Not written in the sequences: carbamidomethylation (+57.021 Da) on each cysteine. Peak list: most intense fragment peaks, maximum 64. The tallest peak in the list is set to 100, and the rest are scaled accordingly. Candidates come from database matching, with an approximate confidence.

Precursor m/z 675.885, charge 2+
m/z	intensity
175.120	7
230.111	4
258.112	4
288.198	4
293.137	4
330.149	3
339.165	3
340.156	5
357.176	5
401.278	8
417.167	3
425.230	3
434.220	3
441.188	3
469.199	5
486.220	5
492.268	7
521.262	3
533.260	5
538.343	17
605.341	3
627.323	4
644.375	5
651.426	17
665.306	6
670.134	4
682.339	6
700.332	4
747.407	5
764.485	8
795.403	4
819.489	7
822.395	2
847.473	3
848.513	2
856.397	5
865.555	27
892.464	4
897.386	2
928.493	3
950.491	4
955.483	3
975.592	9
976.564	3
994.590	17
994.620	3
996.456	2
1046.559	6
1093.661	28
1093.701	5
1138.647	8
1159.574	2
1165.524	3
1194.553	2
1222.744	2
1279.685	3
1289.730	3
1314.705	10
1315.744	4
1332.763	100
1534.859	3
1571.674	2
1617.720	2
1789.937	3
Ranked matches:
  QEVETLLHLIR (99%)
Mods: none
Molecular formula: C60H103N17O18
Residues whose order the peaks leave open: none
Annotation:
m/z 1093.661: y9
m/z 865.555: y7
m/z 651.426: y5
m/z 994.590: y8
m/z 538.343: y4
m/z 764.485: y6
m/z 401.278: y3
m/z 175.120: y1
m/z 1046.559: b9-NH3
m/z 682.339: b6-H2O
m/z 340.156: b3-NH3
m/z 357.176: b3
m/z 486.220: b4
m/z 469.199: b4-NH3
m/z 700.332: b6
m/z 230.111: a2
m/z 288.198: y2
m/z 795.403: b7-H2O
m/z 258.112: b2
m/z 950.491: b8
m/z 339.165: b3-H2O
m/z 976.564: y8-H2O
m/z 848.513: y7-NH3
m/z 1222.744: y10
Further peaks fit a co-eluting peptide: VNYGVTLLPTFK/2 at m/z 676.38, with b7 747.407, y7 819.489, y9 975.592, y10 1138.647

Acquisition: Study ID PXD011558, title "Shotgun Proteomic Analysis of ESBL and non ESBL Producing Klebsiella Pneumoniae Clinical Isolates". Sample species: Klebsiella pneumoniae subsp. pneumoniae KP5-1. Enzyme used for proteolysis: trypsin. For these measurements the instrument was TripleTOF 5600.